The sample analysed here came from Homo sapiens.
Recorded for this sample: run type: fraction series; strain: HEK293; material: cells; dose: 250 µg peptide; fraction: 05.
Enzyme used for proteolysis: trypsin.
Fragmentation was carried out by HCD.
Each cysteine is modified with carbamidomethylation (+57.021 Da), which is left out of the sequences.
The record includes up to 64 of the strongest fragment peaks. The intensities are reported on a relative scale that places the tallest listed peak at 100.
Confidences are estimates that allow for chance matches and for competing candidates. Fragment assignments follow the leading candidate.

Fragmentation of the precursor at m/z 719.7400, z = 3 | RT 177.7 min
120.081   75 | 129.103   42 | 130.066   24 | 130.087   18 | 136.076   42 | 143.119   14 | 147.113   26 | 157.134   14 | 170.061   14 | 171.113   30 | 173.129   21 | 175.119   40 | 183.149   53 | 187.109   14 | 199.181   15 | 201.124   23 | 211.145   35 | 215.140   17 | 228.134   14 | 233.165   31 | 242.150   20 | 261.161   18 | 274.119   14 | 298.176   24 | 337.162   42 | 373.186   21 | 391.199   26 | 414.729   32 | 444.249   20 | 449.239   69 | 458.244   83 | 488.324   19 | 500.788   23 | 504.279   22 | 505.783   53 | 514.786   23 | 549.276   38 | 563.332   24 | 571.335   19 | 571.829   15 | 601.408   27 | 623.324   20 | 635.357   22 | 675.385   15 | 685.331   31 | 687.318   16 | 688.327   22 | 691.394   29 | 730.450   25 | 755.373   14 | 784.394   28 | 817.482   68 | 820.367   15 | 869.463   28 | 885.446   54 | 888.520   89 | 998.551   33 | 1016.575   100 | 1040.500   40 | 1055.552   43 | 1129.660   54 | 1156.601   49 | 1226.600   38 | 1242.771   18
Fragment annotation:
- internal SL-CO, 173.129
- y1, 175.119
- internal SL, 201.124
- internal LT, 215.140
- internal LQ, 242.150
- b3, 337.162
- b7(2+), 414.729
- b8-H2O(2+), 449.239
- b8(2+), 458.244
- y4, 488.324
- b9-H2O(2+), 505.783
- b9(2+), 514.786
- b5, 563.332
- b10(2+), 571.335
- y5, 601.408
- b11(2+), 635.357
- b6, 691.394
- y6, 730.450
- y7, 817.482
- y8, 888.520
- y9, 1016.575
- y10, 1129.660
Candidate sequences:
1. [+43.0058]-GVHILQHSLIQASELVLTR (almost certain)
Modified residues: carbamylation on the N-terminus | Formula: C95H161N29O28 | Calculated monoisotopic mass: 2156.2066 Da | Mass error: -3.9 ppm | Cleavages seen: 13 of 18 | Protein: KICSTOR complex protein kaptin (KPTN, Q9Y664) | Residues the ladder does not order: G1-H3, V16-T18